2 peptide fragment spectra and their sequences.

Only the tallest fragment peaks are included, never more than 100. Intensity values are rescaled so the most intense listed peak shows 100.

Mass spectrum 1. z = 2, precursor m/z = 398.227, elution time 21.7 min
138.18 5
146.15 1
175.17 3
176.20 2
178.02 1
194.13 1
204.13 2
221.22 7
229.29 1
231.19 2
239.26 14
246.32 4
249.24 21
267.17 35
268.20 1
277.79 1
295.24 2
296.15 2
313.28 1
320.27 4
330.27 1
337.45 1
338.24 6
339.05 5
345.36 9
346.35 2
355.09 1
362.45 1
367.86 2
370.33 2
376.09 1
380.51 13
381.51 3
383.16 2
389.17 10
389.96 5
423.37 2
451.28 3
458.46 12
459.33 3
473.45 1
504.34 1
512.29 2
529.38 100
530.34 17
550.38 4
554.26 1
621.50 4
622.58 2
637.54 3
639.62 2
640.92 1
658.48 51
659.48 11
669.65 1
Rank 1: HEALVAR
Posterior probability: 99%
Other contenders: none
Monoisotopic mass: 794.4399 Da; Order taken from the database: none
Fragment matches:
y(1) 175.17
a(2) 239.26
y(2) 246.32
b(2)-18 249.24
b(2) 267.17
b(3)-18 320.27
b(3) 338.24
y(3) 345.36
prec-18(2+) 389.17
b(4) 451.28
y(4) 458.46
y(4) isotope 459.33
y(5) 529.38
y(5) isotope 530.34
b(5) 550.38
b(6) 621.50
b(6) isotope 622.58
y(6) 658.48
y(6) isotope 659.48

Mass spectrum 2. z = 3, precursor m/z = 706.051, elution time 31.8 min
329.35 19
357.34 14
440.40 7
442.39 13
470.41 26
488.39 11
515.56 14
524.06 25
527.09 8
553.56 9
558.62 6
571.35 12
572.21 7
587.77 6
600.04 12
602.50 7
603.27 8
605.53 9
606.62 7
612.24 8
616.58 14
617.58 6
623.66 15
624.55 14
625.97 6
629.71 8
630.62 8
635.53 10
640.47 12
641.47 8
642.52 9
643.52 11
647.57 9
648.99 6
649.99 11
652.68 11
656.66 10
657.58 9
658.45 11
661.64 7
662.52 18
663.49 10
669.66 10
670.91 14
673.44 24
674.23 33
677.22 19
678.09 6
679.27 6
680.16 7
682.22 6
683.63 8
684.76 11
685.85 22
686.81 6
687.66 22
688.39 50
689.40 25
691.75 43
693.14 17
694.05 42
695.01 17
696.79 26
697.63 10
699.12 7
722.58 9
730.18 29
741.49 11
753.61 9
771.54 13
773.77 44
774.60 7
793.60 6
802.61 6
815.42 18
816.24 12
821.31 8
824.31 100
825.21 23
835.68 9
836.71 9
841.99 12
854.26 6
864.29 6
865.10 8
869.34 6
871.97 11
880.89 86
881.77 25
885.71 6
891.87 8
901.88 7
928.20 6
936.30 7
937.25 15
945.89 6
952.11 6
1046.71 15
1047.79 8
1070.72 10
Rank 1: SGDVIVSLNGKPLNSFAELR
Posterior probability: 99%
Other contenders: none
Monoisotopic mass: 2115.1324 Da; Order taken from the database: S1-V6, P12-N14, A17-R20
Fragment matches:
y(4) 488.39
b(6) 571.35
y(10)(2+) 587.77
y(11)(2+) 616.58
y(5) 635.53
y(12)(2+) 673.44
y(6) 722.58
y(13)(2+) 730.18
b(15)(2+) 741.49
b(8) 771.54
y(14)(2+) 773.77
y(9) 1046.71
y(9) isotope 1047.79
b(11) 1070.72

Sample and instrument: The sample was digested using trypsin. Instrument: LTQ Orbitrap (fragmentation by CID). Expect fragment mass errors of up to 0.5 m/z.